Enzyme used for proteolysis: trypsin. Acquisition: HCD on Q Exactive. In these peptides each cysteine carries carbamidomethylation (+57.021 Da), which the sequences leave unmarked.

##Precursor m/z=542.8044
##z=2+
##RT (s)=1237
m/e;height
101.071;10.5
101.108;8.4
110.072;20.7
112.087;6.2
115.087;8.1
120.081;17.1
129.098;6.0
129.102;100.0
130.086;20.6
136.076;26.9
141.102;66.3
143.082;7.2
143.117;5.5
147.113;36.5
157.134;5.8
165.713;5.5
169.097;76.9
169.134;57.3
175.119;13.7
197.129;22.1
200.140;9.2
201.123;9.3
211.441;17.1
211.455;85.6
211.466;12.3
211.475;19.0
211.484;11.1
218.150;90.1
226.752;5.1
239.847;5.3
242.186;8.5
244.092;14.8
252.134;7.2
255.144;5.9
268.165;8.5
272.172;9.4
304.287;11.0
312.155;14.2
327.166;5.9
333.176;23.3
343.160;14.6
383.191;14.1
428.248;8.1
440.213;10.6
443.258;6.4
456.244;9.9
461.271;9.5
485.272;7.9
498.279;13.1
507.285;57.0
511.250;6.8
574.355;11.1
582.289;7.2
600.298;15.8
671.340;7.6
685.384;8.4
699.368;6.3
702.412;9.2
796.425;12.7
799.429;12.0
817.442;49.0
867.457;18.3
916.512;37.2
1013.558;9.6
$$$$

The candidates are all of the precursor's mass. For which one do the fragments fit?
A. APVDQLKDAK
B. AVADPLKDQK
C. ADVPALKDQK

Option A.

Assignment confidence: very high
What each peak is:
y1 +K	147.113
y2 +A	218.150
y3 +D	333.176
y4 +K	461.271
y5 +L	574.355
y6 +Q	702.412
y7 +D	817.442
y8 +V	916.512
y9 +P	1013.558
y9++	507.285
b2 +AP	169.097
b3 +V	268.165
b4 +D	383.191
b5 +Q	511.250
b8 +LKD	867.457
y1-H2O	129.102
y1-NH3	130.086
y2-H2O	200.140
y2-NH3	201.123
y4-H2O	443.258
y6-NH3	685.384
y7-H2O	799.429
y9-H2O++	498.279
a2	141.102
internal-PV-CO	169.134
internal-PV	197.129
internal-LK	242.186
internal-DQ	244.092
internal-PVD	312.155
internal-VDQ	343.160
internal-LKDA	428.248
internal-PVDQ	440.213
internal-VDQL	456.244
internal-DQLK	485.272
imm Q	101.071
imm K	101.108